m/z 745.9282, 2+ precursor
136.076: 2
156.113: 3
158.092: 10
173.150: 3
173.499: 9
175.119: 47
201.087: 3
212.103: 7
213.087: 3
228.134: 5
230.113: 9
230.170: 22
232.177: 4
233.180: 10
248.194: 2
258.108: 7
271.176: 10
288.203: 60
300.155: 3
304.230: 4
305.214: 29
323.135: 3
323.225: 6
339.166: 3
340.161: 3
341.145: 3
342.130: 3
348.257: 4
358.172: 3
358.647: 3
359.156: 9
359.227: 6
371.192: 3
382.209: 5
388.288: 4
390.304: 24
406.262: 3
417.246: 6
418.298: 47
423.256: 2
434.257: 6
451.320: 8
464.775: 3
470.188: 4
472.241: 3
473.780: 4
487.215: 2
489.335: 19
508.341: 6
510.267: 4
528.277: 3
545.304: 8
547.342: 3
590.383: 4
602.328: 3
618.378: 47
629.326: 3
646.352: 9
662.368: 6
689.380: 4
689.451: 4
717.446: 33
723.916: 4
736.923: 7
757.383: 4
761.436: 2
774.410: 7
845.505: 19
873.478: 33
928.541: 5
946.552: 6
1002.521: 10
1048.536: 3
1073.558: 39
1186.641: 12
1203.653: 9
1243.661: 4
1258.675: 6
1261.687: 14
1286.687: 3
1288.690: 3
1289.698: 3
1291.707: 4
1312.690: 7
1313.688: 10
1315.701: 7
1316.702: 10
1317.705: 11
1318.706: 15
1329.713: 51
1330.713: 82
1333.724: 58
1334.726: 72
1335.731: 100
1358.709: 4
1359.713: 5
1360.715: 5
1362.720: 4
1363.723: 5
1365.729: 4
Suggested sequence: [TMTpro]-LAEVQTQELR
Est. probability: 99%
Calculated mass: 1489.8425 Da | Precursor error: -0.4 ppm | Backbone bonds with an ion: 9 of 9
Marked peaks: 158.092 -> y1-17; 175.119 -> y1; 271.176 -> y2-17; 288.203 -> y2; 300.155 -> AEV internal; 305.214 -> tag ion; 340.161 -> QTQ-18 internal; 341.145 -> TQE-18 internal; 358.172 -> QTQ internal; 359.156 -> TQE internal; 371.192 -> QEL internal; 390.304 -> a1; 417.246 -> y3; 418.298 -> b1; 472.241 -> TQEL internal; 487.215 -> QTQE internal; 489.335 -> b2; 528.277 -> y4-17; 545.304 -> y4; 590.383 -> a3; 618.378 -> b3; 629.326 -> y5-17; 646.352 -> y5; 689.451 -> a4; 717.446 -> b4; 736.923 -> precursor-18^2+; 757.383 -> y6-17; 774.410 -> y6; 845.505 -> b5; 873.478 -> y7; 928.541 -> b6-18; 946.552 -> b6; 1002.521 -> y8; 1073.558 -> y9; 1203.653 -> b8

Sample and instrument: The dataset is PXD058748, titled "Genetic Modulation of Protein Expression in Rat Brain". The sample was taken from Rattus norvegicus. The sample: material: whole brain. Protease used: trypsin. Fragmentation was carried out by HCD, with Orbitrap Fusion as the instrument.